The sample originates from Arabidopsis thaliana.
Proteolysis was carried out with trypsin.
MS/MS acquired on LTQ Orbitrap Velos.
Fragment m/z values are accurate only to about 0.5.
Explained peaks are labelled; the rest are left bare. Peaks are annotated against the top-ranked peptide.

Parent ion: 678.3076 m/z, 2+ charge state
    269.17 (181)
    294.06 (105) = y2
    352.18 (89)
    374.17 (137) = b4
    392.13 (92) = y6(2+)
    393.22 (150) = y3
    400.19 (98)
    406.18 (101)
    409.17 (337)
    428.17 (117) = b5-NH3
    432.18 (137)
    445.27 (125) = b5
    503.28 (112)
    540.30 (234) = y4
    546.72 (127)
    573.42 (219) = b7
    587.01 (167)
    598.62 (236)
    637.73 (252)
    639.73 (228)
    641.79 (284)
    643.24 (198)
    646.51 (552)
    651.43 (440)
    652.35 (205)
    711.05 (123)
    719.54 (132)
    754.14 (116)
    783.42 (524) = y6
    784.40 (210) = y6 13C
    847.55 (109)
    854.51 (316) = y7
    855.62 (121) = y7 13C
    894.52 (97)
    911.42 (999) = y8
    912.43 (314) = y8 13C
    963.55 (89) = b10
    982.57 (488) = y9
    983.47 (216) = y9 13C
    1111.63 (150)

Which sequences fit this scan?
- MGGQAGADQFVM(+15.99)K: almost certain, 99%

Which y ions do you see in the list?
y2, y3, y4, y6, y7, y8 and y9.

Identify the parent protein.
(thale cress) hypothetical protein (AT9943_LOCUS7709, A0A7G2EB68), residues 219 to 231; the same sequence is also encoded elsewhere (other genes: 3).

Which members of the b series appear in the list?
b4, b5, b7 and b10.

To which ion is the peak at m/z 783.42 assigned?
The m/z 783.42 peak is y6, meaning the last 6 residues (DQFVMK), charge 1+.